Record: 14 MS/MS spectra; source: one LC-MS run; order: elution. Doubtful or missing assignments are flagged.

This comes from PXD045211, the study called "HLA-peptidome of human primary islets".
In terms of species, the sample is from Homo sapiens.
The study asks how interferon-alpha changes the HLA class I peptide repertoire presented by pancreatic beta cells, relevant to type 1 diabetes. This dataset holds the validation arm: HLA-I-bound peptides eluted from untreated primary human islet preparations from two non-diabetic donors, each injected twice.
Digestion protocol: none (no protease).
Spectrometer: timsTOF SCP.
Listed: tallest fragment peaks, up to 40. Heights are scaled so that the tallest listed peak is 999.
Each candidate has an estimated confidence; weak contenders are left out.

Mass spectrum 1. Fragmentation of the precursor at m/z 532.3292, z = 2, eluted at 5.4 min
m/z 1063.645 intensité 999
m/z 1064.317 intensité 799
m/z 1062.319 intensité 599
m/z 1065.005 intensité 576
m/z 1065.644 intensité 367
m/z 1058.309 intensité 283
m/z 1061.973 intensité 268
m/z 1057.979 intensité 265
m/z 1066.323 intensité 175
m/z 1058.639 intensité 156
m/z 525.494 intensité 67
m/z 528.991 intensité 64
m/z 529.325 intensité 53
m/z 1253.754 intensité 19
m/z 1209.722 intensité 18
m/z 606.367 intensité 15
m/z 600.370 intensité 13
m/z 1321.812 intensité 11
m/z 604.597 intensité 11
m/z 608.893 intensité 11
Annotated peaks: none made
Top candidate: no reliable match

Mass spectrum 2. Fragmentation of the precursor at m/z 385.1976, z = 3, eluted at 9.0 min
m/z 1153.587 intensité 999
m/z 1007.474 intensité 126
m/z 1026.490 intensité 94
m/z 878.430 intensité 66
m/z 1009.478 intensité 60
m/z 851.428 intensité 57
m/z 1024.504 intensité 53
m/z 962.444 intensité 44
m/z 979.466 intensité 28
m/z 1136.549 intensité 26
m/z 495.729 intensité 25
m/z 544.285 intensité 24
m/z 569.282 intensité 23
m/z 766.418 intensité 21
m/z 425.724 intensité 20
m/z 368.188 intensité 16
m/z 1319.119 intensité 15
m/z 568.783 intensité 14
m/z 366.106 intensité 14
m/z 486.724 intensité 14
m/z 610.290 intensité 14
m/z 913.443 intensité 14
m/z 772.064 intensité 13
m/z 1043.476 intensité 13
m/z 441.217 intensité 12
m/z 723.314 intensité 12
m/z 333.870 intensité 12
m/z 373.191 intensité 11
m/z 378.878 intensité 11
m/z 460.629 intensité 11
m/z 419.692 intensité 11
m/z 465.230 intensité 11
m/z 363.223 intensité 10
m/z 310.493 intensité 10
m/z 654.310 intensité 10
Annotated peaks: none made
Top candidate: no peptide assigned

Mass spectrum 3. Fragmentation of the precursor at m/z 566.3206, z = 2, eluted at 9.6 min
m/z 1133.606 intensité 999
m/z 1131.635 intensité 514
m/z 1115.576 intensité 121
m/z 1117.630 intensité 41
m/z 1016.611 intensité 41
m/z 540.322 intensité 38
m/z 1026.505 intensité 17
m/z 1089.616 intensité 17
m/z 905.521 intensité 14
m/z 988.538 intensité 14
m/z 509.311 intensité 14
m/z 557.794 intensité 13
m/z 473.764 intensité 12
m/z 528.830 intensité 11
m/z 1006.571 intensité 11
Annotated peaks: none made
Top candidate: none found

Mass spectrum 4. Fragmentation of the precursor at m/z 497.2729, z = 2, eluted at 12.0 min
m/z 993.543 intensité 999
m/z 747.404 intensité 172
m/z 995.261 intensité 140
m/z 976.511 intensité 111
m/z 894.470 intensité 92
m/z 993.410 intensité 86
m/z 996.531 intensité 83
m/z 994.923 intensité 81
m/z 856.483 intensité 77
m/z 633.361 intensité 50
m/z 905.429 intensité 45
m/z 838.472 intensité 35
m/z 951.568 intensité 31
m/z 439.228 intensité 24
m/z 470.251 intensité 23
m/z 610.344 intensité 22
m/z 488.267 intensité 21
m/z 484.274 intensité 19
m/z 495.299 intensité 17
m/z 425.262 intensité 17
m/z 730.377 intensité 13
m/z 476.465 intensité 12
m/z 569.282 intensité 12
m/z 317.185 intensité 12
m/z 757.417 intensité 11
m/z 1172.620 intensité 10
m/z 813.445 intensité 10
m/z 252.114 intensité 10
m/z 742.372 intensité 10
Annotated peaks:
ion	m/z
y3+ +IRH	425.262
y5+ +HA	633.361
y5++	317.185
y6+ +N	747.404
y7+ +F	894.470
b5+	569.282
b7+ +IR	838.472
y6-NH3+	730.377
y7-NH3++	439.228
precursor-H2O++	488.267
precursor+	993.543
Top candidate: VFNHAIRH - high, 98%

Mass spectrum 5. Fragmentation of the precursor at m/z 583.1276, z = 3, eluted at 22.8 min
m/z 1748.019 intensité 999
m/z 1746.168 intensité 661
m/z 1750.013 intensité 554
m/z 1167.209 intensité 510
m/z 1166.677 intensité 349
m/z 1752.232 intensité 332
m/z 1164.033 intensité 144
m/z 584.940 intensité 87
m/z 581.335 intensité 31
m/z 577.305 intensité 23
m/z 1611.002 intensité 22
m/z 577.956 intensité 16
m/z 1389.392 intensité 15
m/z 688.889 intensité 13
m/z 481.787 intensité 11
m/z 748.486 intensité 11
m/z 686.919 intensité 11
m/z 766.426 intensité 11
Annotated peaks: none made
Top candidate: no peptide assigned

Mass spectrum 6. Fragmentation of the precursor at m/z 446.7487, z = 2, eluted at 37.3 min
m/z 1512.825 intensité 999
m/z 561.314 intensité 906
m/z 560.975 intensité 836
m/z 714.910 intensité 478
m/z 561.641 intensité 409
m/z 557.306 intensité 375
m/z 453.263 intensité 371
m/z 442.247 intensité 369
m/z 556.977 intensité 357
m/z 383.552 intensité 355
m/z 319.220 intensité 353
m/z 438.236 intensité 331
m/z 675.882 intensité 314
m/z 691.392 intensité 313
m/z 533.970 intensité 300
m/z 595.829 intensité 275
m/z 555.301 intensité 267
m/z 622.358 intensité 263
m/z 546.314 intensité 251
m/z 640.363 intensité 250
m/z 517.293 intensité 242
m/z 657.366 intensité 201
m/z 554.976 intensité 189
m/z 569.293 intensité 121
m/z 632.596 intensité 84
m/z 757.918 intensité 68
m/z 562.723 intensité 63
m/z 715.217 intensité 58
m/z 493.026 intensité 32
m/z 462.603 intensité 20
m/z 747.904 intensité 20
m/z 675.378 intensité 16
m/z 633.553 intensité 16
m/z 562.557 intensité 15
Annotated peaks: none made
Top candidate: none found

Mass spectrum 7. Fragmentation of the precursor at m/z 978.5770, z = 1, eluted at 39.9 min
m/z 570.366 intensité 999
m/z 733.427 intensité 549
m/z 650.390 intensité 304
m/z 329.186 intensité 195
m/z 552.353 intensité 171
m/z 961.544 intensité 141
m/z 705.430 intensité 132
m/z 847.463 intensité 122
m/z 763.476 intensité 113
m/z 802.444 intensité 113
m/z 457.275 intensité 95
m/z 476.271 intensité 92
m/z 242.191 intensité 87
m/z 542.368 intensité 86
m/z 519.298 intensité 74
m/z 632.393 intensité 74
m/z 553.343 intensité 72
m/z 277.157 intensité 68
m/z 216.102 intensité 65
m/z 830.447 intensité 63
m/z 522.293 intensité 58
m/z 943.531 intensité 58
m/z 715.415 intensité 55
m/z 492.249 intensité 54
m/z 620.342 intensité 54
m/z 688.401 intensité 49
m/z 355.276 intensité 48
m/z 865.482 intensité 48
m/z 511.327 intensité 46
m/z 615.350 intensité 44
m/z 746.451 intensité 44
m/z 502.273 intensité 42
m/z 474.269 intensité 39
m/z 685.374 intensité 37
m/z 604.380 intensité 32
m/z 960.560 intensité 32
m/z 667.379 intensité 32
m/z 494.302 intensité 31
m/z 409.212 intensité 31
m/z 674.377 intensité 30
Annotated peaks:
ion	m/z
y3+ +YNI	409.212
y4+ +L	522.293
y5+ +K	650.390
y6+ +I	763.476
b2+ +SQ	216.102
b3+ +I	329.186
b4+ +K	457.275
b5+ +L	570.366
b6+ +Y	733.427
b7+ +N	847.463
y6-NH3+	746.451
b5-H2O+	552.353
b5-NH3+	553.343
b6-H2O+	715.415
b7-NH3+	830.447
a5+	542.368
a6+	705.430
precursor-H2O+	960.560
precursor-NH3+	961.544
internal IK	242.191
internal LY	277.157
internal IKL	355.276
internal KLYN	519.298
Top candidate: SQIKLYNI - high, 98%

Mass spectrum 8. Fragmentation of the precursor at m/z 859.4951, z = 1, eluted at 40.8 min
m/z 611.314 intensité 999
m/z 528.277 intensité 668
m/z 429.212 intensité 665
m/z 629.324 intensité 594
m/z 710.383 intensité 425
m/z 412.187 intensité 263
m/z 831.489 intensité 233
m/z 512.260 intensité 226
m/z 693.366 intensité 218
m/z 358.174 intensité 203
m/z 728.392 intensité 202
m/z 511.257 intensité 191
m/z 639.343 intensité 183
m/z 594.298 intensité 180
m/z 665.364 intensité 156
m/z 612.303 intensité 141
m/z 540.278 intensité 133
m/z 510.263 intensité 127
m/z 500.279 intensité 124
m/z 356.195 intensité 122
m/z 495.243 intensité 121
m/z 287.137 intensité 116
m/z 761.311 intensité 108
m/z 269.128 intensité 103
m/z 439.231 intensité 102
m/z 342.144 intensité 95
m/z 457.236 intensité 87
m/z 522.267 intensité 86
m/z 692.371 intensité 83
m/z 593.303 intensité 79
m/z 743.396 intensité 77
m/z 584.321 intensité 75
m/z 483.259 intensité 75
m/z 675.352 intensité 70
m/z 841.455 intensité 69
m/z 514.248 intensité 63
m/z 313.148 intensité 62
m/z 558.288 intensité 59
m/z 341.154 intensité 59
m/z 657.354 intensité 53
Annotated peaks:
ion	m/z
b3+ +ATN	287.137
b4+ +A	358.174
b5+ +A	429.212
b6+ +V	528.277
b7+ +T	629.324
b8+ +V	728.392
b4-NH3+	341.154
b5-NH3+	412.187
b6-H2O+	510.263
b6-NH3+	511.257
b7-H2O+	611.314
b7-NH3+	612.303
b8-H2O+	710.383
a6+	500.279
internal NAAV	356.195
Top candidate: ATNAAVTVL - fairly high, 95%

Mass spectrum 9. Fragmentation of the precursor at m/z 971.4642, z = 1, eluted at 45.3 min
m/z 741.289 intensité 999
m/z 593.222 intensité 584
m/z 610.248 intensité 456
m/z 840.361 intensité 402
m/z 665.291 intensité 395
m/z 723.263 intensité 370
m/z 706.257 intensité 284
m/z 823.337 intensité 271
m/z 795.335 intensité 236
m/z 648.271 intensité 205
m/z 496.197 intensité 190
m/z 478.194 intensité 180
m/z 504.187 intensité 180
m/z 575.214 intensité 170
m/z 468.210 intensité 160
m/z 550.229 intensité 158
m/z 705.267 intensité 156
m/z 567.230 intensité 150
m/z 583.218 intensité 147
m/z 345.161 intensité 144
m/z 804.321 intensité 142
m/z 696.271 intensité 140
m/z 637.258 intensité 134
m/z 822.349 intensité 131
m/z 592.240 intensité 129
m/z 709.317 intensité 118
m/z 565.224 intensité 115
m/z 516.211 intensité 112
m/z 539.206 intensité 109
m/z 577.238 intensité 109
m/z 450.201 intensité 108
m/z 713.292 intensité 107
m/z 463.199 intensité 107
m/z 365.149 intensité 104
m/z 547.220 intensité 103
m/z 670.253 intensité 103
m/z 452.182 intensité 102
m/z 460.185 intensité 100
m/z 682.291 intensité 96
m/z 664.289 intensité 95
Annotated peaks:
ion	m/z
b5+	496.197
b6+ +N	610.248
b7+ +M	741.289
b8+ +V	840.361
y6-NH3+	709.317
b5-H2O+	478.194
b6-H2O+	592.240
b6-NH3+	593.222
b7-H2O+	723.263
b8-H2O+	822.349
b8-NH3+	823.337
a5+	468.210
a7+	713.292
internal NMV	345.161
internal SYN	365.149
internal SSYN	452.182
Top candidate: ASSSYNMVI - fairly high, 90%

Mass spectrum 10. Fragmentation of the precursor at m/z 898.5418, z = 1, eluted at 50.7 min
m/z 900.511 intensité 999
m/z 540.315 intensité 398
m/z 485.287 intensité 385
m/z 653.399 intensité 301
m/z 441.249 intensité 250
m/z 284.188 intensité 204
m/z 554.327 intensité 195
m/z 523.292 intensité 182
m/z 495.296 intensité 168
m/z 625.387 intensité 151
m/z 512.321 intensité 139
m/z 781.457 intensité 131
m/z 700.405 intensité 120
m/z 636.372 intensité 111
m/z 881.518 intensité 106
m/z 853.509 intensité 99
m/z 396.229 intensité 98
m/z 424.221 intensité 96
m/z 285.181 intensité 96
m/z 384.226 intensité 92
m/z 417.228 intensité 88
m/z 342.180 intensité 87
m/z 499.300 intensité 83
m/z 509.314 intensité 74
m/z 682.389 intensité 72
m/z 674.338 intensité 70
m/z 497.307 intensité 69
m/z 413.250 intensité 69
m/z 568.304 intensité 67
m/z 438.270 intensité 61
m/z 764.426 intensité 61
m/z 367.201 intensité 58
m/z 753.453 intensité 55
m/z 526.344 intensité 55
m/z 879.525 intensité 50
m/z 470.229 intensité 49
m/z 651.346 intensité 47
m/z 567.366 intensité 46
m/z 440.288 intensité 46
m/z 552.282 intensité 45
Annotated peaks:
ion	m/z
b4+	342.180
b5+ +V	441.249
b6+ +V	540.315
b7+ +L	653.399
b8+ +Q	781.457
y4-H2O+	440.288
b5-NH3+	424.221
b6-NH3+	523.292
b7-NH3+	636.372
b8-NH3+	764.426
a5+	413.250
a6+	512.321
a8+	753.453
precursor-NH3+	881.518
internal VGQV	384.226
Top candidate: GVGQVVLQV - fairly high, 95%

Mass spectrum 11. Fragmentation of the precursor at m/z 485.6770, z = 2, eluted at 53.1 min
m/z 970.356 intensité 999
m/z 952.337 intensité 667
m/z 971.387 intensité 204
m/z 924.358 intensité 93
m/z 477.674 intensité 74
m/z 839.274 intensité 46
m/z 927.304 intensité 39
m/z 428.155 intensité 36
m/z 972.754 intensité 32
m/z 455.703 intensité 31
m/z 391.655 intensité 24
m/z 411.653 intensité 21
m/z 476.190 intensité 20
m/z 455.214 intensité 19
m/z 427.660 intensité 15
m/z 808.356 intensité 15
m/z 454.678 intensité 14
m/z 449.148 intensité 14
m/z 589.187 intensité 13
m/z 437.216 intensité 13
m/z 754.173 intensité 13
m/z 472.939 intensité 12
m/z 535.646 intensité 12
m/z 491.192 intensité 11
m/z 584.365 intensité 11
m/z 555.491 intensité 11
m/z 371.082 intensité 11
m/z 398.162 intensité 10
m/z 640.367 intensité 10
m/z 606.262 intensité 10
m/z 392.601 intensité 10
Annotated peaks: none made
Top candidate: unidentified

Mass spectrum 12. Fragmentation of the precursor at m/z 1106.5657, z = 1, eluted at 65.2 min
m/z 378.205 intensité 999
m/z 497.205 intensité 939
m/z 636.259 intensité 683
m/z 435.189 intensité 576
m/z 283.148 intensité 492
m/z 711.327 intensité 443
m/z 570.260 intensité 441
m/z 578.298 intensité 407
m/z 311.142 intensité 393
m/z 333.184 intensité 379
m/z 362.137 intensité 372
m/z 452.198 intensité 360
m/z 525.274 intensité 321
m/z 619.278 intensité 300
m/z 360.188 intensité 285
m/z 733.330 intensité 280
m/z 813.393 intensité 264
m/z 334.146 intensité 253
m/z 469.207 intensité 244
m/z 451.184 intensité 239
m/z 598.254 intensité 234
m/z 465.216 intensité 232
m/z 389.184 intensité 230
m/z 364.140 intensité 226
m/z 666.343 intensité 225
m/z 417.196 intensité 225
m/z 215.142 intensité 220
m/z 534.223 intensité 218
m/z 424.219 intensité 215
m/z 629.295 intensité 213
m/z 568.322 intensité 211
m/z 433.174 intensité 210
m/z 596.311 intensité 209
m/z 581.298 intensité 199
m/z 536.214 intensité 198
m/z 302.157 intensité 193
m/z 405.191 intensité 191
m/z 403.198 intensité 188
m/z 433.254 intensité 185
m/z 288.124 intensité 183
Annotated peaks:
ion	m/z
b2+ +TL	215.142
b3+ +Y	378.205
b4+ +F	525.274
b5+ +A	596.311
b5-H2O+	578.298
a5+	568.322
internal ADT	288.124
internal FAD	334.146
internal LYF	424.219
internal FADT	435.189
internal ADTY	451.184
internal YFAD	497.205
Top candidate: TLYFADTYL - fairly high, 90%

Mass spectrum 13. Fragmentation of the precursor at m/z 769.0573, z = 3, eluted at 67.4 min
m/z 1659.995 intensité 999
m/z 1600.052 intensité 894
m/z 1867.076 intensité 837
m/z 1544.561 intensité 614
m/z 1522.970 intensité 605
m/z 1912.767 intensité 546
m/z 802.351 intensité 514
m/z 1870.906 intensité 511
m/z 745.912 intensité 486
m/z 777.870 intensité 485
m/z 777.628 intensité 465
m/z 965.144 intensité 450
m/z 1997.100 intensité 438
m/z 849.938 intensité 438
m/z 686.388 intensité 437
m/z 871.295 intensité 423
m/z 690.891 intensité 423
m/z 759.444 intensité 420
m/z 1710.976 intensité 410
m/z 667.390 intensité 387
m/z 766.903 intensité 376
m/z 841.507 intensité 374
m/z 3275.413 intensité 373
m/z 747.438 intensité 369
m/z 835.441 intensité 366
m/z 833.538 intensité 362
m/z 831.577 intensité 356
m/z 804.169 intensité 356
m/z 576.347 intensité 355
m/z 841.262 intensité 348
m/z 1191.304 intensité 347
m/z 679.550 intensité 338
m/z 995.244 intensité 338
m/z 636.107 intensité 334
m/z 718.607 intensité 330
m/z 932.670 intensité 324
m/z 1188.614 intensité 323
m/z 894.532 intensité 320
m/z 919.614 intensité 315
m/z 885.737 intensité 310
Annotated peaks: none made
Top candidate: unknown

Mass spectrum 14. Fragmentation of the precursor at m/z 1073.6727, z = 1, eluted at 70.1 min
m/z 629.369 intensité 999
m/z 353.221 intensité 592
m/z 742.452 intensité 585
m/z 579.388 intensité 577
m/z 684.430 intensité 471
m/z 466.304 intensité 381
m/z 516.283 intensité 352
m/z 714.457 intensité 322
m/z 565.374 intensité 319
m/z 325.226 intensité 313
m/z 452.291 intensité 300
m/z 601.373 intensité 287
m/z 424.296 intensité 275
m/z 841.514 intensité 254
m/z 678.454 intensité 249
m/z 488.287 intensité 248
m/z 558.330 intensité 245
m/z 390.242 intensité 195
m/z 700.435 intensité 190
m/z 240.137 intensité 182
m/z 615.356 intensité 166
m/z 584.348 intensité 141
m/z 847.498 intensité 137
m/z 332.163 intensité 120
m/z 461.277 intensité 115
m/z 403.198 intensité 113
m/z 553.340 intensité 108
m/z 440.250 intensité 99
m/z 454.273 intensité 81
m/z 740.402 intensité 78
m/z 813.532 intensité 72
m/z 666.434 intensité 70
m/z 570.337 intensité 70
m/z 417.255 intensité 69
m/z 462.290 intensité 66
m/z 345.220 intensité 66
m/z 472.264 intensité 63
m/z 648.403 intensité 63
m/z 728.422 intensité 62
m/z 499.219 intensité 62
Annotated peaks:
ion	m/z
y7+	684.430
y8+ +Y	847.498
b3+ +ILY	390.242
b5+ +PA	558.330
b6+ +A	629.369
b7+ +I	742.452
b8+ +V	841.514
a6+	601.373
a7+	714.457
a8+	813.532
internal PAA	240.137
internal YPA	332.163
internal PAAI	353.221
internal YPAA	403.198
internal PAAIV	452.291
internal PAAIVT	553.340
Top candidate: ILYPAAIVTI - fairly high, 95%